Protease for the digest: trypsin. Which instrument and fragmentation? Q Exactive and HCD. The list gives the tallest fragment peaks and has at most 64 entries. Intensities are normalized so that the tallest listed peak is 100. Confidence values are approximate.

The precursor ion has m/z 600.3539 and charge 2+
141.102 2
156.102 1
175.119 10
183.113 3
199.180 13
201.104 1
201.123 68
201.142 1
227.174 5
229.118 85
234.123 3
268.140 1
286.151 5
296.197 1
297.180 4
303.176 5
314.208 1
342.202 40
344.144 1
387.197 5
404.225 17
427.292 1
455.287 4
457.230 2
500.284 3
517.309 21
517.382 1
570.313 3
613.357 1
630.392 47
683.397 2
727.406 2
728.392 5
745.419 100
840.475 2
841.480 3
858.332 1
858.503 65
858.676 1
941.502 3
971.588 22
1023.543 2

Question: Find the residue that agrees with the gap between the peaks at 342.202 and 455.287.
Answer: Subtraction gives 113.085, which matches the residue mass of leucine or isoleucine (L/I) (113.084).

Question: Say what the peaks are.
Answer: y1 +R (175.119) | y2 +Q (303.176) | y3 +T (404.225) | y4 +L (517.309) | y5 +I (630.392) | y6 +D (745.419) | y7 +I (858.503) | y8 +L (971.588) | b2 +DL (229.118) | b3 +L (342.202) | b4 +I (455.287) | b5 +D (570.313) | b6 +I (683.397) | y2-NH3 (286.151) | y3-NH3 (387.197) | y4-NH3 (500.284) | y6-H2O (727.406) | y6-NH3 (728.392) | y7-NH3 (841.480) | a2 (201.123) | a3 (314.208) | a4 (427.292) | int LL-CO (199.180) | int LL (227.174)

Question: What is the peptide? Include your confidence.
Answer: DLLIDILTQR (firm)

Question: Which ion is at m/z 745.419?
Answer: Peak at m/z 745.419, assigned y6: the last 6 residues (DILTQR), charge 1+.